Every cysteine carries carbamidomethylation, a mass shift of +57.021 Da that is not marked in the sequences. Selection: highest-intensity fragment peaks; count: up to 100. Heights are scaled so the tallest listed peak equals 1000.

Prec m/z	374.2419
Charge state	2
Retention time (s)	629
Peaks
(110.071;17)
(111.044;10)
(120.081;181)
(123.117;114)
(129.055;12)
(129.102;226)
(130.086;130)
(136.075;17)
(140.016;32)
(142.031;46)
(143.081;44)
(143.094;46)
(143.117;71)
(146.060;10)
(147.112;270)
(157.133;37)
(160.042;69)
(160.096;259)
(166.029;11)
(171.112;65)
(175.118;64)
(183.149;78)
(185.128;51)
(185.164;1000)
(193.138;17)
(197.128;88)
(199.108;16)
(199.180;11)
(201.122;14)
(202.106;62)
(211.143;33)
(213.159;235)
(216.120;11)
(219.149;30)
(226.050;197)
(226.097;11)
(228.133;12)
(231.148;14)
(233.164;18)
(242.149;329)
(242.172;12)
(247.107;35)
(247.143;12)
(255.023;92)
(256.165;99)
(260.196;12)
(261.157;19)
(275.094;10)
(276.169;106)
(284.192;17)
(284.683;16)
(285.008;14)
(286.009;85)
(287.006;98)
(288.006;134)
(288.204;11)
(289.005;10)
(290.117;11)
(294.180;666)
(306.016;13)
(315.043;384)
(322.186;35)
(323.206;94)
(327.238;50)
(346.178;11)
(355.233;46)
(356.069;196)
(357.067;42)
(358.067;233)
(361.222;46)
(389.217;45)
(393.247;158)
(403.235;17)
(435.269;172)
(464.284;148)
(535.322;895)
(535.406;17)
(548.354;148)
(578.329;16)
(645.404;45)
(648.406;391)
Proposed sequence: VLAAVFK [confident]
Elemental formula: C37H62N8O8
Intensity explained: 62%
Backbone bonds with an ion: 6 of 6
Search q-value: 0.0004
Protein's organism: Dictyostelium discoideum
Identified fragments:
185.164,a_2
535.322,y_5
294.180,y_2
648.406,y_6
242.149,int(AAV)
147.112,y_1
213.159,b_2
129.102,y_1-H2O
120.081,imm F
393.247,y_3
464.284,y_4
130.086,y_1-NH3
276.169,y_2-H2O
256.165,int(LAA)
143.117,int(AV-CO)
171.112,int(AV)
185.128,int(LA)
327.238,a_4
355.233,b_4
389.217,int(AAVF)
143.081,int(AA)
157.133,int(LA-CO)
219.149,int(VF-CO)
284.192,b_3
247.143,int(VF)

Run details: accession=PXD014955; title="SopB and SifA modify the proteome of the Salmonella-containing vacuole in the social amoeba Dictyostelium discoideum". Species listed for the study: Dictyostelium discoideum and Salmonella enterica subsp. enterica serovar Typhimurium str. 14028S. The study asks how the Salmonella Typhimurium effectors SopB and SifA remodel the Salmonella-containing vacuole in the amoeba Dictyostelium discoideum. Fractions enriched in the vacuoles were isolated from amoebae infected with wild-type, sopB or sifA bacteria and analysed by gel-fractionated shotgun proteomics. Proteolytic enzyme: trypsin. The peptide ions were fragmented by HCD; the mass spectrometer was Q Exactive.